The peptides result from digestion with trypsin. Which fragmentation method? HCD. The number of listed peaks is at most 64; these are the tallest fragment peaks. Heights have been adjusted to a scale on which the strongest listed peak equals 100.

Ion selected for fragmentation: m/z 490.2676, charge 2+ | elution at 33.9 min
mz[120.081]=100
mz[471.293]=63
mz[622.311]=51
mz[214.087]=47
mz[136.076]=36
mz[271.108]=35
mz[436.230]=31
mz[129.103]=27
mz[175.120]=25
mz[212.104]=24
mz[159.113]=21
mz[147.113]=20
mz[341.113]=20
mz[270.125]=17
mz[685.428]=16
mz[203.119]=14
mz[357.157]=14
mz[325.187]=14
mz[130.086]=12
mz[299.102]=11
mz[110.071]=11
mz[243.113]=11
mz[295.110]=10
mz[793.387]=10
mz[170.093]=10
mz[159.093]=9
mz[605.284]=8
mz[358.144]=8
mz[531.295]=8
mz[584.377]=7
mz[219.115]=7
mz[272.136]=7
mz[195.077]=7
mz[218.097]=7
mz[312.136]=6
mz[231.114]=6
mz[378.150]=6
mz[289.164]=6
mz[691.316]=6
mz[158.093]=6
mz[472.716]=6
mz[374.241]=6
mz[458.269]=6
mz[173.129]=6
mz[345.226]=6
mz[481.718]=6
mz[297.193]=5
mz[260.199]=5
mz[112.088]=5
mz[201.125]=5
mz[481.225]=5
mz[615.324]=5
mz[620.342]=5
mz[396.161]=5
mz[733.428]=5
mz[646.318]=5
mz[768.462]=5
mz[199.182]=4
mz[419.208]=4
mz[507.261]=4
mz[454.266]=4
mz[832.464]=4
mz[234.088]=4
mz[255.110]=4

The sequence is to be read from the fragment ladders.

The precursor sits at m/z 490.2676 with charge 2+, so the neutral mass is 978.521 Da.

Series: y; read from: C-terminus; start: water plus a proton (19.018):
y1 147.113: +128.095 = K
y2 260.199: +113.086 = L/I
y3 374.241: +114.042 = N
y4 471.293: +97.052 = P
y5 584.377: +113.084 = L/I
y6 685.428: +101.051 = T
y7 832.464: +147.036 = M(+15.99)
Step from the final y ion to the whole peptide (MH+): 147.06 = F

b ions read from the N-terminal end; the starting point is a proton (1.007):
b2 295.110: +294.103 = a mass that would fit F + M(+15.99), or M + Y
b3 396.161: +101.051 = T

The spectrum matches FM(+15.99)TLPNIK, whose calculated mass is 978.521 Da. Note that the steps do not separate L from I.

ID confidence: almost certain, 99%
Peak identities: 120.081 imm(F), 129.103 y1-H2O, 130.086 y1-NH3, 147.113 y1, 231.114 b2-CH4SO, 260.199 y2, 295.110 b2, 325.187 internal-LPN, 374.241 y3, 378.150 b3-H2O, 396.161 b3, 454.266 y4-NH3, 458.269 parent-CH4SO++, 471.293 y4, 584.377 y5, 685.428 y6, 768.462 y7-CH4SO, 832.464 y7